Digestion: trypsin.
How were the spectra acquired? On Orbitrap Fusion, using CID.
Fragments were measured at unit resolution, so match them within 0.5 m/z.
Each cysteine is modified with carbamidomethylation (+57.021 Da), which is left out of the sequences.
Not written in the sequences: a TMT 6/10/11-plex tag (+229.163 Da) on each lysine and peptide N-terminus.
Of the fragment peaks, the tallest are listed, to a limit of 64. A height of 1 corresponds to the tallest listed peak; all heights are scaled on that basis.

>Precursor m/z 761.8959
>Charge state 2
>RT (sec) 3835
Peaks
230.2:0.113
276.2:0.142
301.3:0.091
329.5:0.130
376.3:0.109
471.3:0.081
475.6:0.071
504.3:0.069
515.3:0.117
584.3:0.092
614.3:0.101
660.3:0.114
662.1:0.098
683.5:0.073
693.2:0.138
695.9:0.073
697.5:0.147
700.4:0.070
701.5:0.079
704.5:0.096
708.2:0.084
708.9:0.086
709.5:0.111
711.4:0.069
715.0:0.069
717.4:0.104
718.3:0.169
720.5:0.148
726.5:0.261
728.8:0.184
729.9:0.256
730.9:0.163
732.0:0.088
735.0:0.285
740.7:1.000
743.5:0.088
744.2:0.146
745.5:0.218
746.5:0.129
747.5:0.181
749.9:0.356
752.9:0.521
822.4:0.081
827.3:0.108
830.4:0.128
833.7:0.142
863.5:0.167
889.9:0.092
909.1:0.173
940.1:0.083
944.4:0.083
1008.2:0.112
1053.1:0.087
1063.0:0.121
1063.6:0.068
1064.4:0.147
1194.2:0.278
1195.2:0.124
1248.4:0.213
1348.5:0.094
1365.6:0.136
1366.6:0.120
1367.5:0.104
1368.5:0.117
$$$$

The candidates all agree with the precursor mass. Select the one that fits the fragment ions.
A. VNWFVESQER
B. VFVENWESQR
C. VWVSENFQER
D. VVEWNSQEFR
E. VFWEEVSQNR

C
Match counts for b and y ions: 4 for A, 4 for B, 13 for C, 5 for D and 6 for E.

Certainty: secure
Ions assigned: 515.3: b2; 614.3: b3; 693.2: y5; 701.5: b4; 752.9: prec-H2O++; 822.4: y6; 830.4: b5; 909.1: y7; 944.4: b6; 1008.2: y8; 1194.2: y9; 1195.2: y9 isotope; 1348.5: b9